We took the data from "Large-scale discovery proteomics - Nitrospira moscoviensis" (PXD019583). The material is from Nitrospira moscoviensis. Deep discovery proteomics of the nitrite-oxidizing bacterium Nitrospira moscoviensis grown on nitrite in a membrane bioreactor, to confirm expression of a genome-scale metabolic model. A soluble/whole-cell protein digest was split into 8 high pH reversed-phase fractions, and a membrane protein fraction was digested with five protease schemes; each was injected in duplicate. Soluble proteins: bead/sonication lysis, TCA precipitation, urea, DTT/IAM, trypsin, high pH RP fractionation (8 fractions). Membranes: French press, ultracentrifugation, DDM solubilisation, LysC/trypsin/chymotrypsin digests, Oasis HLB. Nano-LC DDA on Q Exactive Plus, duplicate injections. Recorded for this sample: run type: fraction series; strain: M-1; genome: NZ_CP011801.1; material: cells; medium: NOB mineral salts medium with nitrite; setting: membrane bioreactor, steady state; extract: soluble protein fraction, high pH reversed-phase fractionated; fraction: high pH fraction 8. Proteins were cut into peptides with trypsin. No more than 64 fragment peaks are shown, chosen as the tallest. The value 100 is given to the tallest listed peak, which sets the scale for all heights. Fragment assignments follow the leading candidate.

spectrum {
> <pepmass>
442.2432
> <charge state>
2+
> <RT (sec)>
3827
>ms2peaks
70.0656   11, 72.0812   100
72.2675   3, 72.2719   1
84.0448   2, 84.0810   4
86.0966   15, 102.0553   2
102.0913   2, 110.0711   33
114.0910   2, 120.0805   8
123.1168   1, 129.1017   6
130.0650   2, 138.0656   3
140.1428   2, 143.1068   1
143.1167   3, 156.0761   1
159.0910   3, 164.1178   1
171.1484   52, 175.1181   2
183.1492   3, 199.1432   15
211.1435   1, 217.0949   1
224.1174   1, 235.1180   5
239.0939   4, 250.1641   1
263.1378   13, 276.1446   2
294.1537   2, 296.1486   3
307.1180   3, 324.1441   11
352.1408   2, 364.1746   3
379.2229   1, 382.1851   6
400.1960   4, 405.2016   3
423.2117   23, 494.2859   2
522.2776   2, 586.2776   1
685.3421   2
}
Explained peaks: 70.0656 is immonium P, 72.0812 is immonium V, 110.0711 is immonium H, 120.0805 is immonium F, 159.0910 is immonium W, 171.1484 is a2, 199.1432 is b2, 235.1180 is internal HP, 263.1378 is y2, 296.1486 is internal WH-CO, 324.1441 is internal WH, 382.1851 is y3-H2O, 400.1960 is y3, 423.2117 is internal VWH, 522.2776 is internal VVWH, 586.2776 is y4, 685.3421 is y5
Top hit: VVVWHPF
Conf.: tentative
Also possible: none in contention
Precursor neutral mass: 882.472 Da